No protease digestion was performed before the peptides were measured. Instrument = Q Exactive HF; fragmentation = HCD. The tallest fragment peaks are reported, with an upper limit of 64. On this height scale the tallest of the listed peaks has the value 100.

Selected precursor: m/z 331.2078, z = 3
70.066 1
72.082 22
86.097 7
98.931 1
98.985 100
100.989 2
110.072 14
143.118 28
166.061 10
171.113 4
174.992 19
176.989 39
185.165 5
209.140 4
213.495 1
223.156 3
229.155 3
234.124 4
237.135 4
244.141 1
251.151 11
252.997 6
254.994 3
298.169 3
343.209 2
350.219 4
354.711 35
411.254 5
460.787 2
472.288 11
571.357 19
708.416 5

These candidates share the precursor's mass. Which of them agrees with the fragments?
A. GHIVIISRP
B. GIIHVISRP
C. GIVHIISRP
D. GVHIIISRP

Selected: B, GIIHVISRP.

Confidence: 99%
Peak identities: 70.066 P immonium; 72.082 V immonium; 86.097 L/I immonium; 110.072 H immonium; 143.118 a2; 171.113 b2; 209.140 int HV-CO; 223.156 int IH-CO; 237.135 int HV; 244.141 int SR; 251.151 int IH; 350.219 int IHV; 354.711 y6(2+); 411.254 y7(2+); 472.288 y4; 571.357 y5; 708.416 y6